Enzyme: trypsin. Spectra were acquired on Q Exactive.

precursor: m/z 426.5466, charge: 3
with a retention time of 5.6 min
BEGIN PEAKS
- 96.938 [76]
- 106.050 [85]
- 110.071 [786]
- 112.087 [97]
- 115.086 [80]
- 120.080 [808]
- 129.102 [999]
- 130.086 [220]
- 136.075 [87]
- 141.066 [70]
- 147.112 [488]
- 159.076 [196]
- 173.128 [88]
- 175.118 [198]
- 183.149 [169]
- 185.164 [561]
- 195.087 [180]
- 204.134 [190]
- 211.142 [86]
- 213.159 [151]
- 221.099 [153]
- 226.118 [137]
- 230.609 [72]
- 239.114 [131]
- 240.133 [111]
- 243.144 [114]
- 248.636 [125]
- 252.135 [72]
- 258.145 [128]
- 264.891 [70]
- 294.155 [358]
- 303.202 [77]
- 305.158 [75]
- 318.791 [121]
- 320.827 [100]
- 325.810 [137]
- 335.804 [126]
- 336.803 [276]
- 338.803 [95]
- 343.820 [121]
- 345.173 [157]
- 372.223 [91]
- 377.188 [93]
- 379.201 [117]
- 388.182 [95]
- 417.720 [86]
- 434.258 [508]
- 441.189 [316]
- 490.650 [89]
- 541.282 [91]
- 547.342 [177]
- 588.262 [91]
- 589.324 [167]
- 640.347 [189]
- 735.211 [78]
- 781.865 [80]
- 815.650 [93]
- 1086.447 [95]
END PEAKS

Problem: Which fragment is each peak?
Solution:
imm. H 110.071
imm. F 120.080
y1-H2O 129.102
y1-NH3 130.086
y1 147.112
b2 195.087
b4++ 221.099
y2-H2O 258.145
b3 294.155
b4 441.189
b5 588.262
y5 589.324

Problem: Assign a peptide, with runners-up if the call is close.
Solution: HGVM[+15.9949]FTANKEK (0.99)

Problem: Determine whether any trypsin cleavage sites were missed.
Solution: The enzyme failed to cut after K9, giving a count of 1.

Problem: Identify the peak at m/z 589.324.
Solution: The peak at m/z 589.324 comes from y5, that is, the last 5 residues (ANKEK), charge 1+.

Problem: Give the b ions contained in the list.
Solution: b2, b3, b4 and b5.